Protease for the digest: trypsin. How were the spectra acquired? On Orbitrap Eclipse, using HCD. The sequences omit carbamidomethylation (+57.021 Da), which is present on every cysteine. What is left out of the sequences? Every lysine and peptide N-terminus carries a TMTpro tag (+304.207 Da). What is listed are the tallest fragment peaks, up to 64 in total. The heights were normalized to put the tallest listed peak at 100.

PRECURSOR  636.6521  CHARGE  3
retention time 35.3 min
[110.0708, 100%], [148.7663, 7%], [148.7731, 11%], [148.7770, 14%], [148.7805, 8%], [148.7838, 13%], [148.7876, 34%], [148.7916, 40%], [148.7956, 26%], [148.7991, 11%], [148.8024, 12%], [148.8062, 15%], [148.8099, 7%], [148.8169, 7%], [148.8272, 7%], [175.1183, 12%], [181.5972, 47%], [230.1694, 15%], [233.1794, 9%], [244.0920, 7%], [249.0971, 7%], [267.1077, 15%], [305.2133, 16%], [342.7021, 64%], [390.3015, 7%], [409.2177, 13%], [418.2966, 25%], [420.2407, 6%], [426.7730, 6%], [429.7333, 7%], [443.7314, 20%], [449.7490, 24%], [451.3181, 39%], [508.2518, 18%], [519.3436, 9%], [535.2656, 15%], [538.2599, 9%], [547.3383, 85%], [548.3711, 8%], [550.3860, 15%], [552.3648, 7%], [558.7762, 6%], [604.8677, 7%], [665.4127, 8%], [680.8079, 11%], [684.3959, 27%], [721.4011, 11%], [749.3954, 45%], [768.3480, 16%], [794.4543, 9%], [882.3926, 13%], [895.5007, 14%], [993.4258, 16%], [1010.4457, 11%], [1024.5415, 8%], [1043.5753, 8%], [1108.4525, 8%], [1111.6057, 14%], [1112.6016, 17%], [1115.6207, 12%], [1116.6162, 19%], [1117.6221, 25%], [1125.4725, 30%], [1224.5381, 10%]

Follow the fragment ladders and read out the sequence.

The precursor appears at m/z 636.6521 with charge 3+; its neutral mass is 1906.934 Da.

Take water plus a proton (19.018) as the start and read the y series from the C-terminus:
y1 175.1183: +156.1005 = R
y3 409.2177: +234.0994 = a gap, perhaps A + Y, or F + S, or H + P
y4 538.2599: +129.0422 = E
y6 768.3480: +230.0881 = a gap, perhaps E + T
y7 882.3926: +114.0446 = N
y8 1010.4457: +128.0531 = Q
y9 1125.4725: +115.0268 = D
y10 1224.5381: +99.0656 = V
Subtract the last y ion from the whole peptide (MH+): 683.40 = an unassigned stretch

b ions in order from the N-terminus, measured from a proton (1.007):
b1 418.2966: +417.2893 = L/I with the terminal +304.21
b2 547.3383: +129.0417 = E
b3 684.3959: +137.0576 = H

From these steps alone: LEHVDQN[230.0881 Da]E[234.0994 Da]R. I and L are not distinguished.

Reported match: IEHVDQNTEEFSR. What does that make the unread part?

230.0881: TE, 230.090 by calculation
234.0994: FS, 234.100 by calculation
The whole peptide comes to 1906.935 Da, against 1906.934 measured.

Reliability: 0.99
Assigned peaks: {"immonium H": 110.0708, "y1": 175.1183, "int(DQ)": 244.0920, "int(EH-18)": 249.0971, "int(EH)": 267.1077, "whole tag": 305.2133, "b3^2+": 342.7021, "a1": 390.3015, "y3": 409.2177, "b1": 418.2966, "b5^2+": 449.7490, "a2": 519.3436, "y4": 538.2599, "b2": 547.3383, "b3": 684.3959, "y6": 768.3480, "y7": 882.3926, "y8-17": 993.4258, "y8": 1010.4457, "y9-17": 1108.4525, "y9": 1125.4725, "y10": 1224.5381}